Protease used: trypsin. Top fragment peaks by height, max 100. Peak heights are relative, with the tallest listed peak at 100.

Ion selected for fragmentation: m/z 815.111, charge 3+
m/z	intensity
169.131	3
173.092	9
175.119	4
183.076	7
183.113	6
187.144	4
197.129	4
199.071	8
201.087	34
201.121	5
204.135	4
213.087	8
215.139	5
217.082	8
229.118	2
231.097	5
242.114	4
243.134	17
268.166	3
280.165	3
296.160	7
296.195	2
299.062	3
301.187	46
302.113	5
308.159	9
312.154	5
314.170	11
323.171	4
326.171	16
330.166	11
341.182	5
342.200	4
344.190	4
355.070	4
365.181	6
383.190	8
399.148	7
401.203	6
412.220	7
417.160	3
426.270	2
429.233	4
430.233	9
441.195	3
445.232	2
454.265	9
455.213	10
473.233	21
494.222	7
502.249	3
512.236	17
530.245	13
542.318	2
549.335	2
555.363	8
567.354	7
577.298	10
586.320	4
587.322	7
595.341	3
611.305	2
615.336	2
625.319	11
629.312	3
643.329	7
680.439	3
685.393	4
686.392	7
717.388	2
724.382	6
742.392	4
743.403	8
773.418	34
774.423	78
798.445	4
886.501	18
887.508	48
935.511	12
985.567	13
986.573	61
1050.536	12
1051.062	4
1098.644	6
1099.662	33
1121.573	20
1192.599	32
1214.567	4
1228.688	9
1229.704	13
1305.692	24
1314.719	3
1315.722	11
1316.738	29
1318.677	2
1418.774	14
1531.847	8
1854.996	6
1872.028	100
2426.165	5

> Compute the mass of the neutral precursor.
A neutral mass of 2442.311 Da follows from (m/z − 1.00728) × 3.

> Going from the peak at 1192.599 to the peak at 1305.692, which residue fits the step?
Taking the difference yields 113.093, in agreement with leucine or isoleucine (L/I), residue mass 113.084.

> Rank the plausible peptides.
ETIEVPGSVLLLAADHNEPLGLR (99%)

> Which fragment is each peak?
1872.028 y18, 1192.599 y11, 1305.692 y12, 473.233 b4, 1121.573 y10, 326.171 b3-H2O, 1418.774 y13, 1050.536 y9, 935.511 y8, 455.213 b4-H2O, 454.265 PGSVL internal, 383.190 EVPG internal, 1531.847 y14, 213.087 b2-H2O, 555.363 y5, 567.354 PGSVLL internal, 1854.996 y18-NH3, 231.097 b2, 341.182 VPGS internal, 242.114 PGS internal, 175.119 y1, 798.445 y7, 342.200 IEV internal, 268.166 PLG internal, 445.232 a4
Probable co-eluting peptide: EALSEIVLPVFEPGK (2+), giving 201.087 b2, 204.135 y2, 301.187 y3, 314.170 b3, 401.203 b4, 430.233 y4, 530.245 b5, 577.298 y5, 643.329 b6, 773.418 y7, 886.501 y8, 985.567 y9